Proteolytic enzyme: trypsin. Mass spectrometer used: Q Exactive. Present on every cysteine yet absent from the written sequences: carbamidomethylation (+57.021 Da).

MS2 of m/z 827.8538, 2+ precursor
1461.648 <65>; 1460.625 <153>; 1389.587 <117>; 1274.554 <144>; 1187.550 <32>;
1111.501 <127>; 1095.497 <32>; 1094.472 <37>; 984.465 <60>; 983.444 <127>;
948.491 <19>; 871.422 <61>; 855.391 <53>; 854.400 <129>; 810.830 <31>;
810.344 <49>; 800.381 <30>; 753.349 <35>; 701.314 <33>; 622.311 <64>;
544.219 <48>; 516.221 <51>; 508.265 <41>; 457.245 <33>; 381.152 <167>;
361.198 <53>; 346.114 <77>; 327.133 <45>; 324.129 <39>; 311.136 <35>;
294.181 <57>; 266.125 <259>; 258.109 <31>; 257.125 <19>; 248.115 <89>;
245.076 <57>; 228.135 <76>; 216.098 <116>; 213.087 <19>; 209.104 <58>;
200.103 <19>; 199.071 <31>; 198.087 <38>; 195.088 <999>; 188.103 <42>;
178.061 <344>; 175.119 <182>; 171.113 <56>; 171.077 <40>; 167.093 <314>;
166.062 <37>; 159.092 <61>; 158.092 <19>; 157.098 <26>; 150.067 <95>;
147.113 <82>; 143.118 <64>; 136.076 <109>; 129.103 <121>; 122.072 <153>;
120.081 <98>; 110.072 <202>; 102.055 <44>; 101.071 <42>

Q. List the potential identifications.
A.
1) GHADYQETMNFWR, probability 0.99

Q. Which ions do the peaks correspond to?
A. 195.088 b2 | 167.093 a2 | 266.125 b3 | 110.072 immonium H | 175.119 y1 | 381.152 b4 | 1460.625 y11 | 1274.554 y9 | 854.400 y6 | 983.444 y7 | 1111.501 y8 | 1389.587 y10 | 136.076 immonium Y | 120.081 immonium F | 248.115 b3-H2O | 622.311 y4 | 159.092 immonium W | 209.104 int HA | 361.198 y2 | 516.221 a5 | 544.219 b5 | 102.055 immonium E | 101.071 immonium Q | 508.265 y3 | 324.129 int HAD | 1094.472 y8-NH3 | 753.349 y5 | 258.109 int QE | 158.092 y1-NH3